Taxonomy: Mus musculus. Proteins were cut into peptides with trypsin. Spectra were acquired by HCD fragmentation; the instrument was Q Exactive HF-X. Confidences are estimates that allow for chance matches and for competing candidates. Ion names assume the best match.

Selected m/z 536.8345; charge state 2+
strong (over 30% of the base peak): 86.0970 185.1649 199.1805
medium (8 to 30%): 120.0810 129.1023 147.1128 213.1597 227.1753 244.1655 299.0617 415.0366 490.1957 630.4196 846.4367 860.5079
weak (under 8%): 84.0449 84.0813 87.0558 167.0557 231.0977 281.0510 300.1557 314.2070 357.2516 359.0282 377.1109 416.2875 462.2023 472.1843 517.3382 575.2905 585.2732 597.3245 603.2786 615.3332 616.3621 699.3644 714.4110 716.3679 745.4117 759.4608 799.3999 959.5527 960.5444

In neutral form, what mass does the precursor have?
(m/z − 1.00728) × 2 = 1071.654 Da.

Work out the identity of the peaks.
* 86.0970 = Imm-L/I
* 185.1649 = a2
* 860.5079 = y8
* 213.1597 = b2
* 129.1023 = y1-H2O
* 147.1128 = y1
* 630.4196 = y6
* 84.0813 = Imm-K-NH3
* 231.0977 = internal TE
* 517.3382 = y5
* 759.4608 = y7
* 416.2875 = y4
* 84.0449 = Imm-E-H2O
* 314.2070 = b3

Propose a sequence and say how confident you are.
LVTELTGLVK - almost certain, 99%
Apparently also in the isolation window: ILSCGELIPK, 2+, precursor 536.81. Ions: b2 227.1753, y2 244.1655, y3 357.2516, b6 603.2786, b7 716.3679, y8 846.4367